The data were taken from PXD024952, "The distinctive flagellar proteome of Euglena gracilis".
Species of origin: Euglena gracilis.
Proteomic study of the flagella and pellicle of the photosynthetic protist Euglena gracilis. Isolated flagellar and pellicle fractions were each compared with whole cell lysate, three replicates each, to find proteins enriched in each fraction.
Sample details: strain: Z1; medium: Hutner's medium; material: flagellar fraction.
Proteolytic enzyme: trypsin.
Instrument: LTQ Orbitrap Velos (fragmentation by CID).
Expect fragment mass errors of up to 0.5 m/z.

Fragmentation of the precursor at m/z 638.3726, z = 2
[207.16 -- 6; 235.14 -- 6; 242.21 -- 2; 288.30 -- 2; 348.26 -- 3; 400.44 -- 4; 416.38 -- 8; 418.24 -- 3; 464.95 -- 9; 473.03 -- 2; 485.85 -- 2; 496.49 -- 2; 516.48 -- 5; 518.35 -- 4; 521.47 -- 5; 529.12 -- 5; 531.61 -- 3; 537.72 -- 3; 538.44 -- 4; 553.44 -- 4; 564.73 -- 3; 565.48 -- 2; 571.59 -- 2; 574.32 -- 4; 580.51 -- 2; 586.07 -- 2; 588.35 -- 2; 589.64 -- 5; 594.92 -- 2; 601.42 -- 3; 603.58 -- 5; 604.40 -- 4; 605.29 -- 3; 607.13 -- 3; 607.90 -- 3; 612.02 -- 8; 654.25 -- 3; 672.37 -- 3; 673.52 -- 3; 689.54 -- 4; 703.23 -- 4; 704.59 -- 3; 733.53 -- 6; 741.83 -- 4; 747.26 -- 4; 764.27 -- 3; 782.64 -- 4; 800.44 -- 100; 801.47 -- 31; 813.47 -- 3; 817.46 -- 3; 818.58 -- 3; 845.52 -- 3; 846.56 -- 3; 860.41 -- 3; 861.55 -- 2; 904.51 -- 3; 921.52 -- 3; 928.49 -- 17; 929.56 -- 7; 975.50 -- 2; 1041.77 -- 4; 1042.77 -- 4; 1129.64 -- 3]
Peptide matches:
* SFIKPVQESLK [high, 99%]
Elemental formula: C59H98N14O17; Monoisotopic mass: 1274.7234 Da; Explained intensity: 51%; Bonds covered: 6 of 10; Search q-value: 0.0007; Protein: Pyruvate dehydrogenase [NADP(+)], mitochondrial (PNO, Q94IN5); Location: 1761-1771; Residues whose order the peaks leave open: S1-F2, P5-V6, Q7-E8, S9-L10
Assignments:
[207.16 -- 6 [a2]; 235.14 -- 6 [b2]; 242.21 -- 2 [y2-H2O]; 288.30 -- 2 [?]; 348.26 -- 3 [b3]; 400.44 -- 4 [?]; 416.38 -- 8 [?]; 418.24 -- 3 [?]; 464.95 -- 9 [y8(2+)]; 473.03 -- 2 [?]; 485.85 -- 2 [?]; 496.49 -- 2 [?]; 516.48 -- 5 [?]; 518.35 -- 4 [?]; 521.47 -- 5 [?]; 529.12 -- 5 [?]; 531.61 -- 3 [?]; 537.72 -- 3 [?]; 538.44 -- 4 [?]; 553.44 -- 4 [?]; 564.73 -- 3 [?]; 565.48 -- 2 [?]; 571.59 -- 2 [?]; 574.32 -- 4 [?]; 580.51 -- 2 [?]; 586.07 -- 2 [?]; 588.35 -- 2 [?]; 589.64 -- 5 [?]; 594.92 -- 2 [?]; 601.42 -- 3 [?]; 603.58 -- 5 [?]; 604.40 -- 4 [?]; 605.29 -- 3 [?]; 607.13 -- 3 [?]; 607.90 -- 3 [?]; 612.02 -- 8 [?]; 654.25 -- 3 [?]; 672.37 -- 3 [b6]; 673.52 -- 3 [?]; 689.54 -- 4 [?]; 703.23 -- 4 [?]; 704.59 -- 3 [?]; 733.53 -- 6 [?]; 741.83 -- 4 [?]; 747.26 -- 4 [?]; 764.27 -- 3 [?]; 782.64 -- 4 [?]; 800.44 -- 100 [y7]; 801.47 -- 31 [y7 iso1]; 813.47 -- 3 [?]; 817.46 -- 3 [?]; 818.58 -- 3 [?]; 845.52 -- 3 [?]; 846.56 -- 3 [?]; 860.41 -- 3 [?]; 861.55 -- 2 [?]; 904.51 -- 3 [?]; 921.52 -- 3 [?]; 928.49 -- 17 [y8]; 929.56 -- 7 [b8]; 975.50 -- 2 [?]; 1041.77 -- 4 [?]; 1042.77 -- 4 [?]; 1129.64 -- 3 [b10]]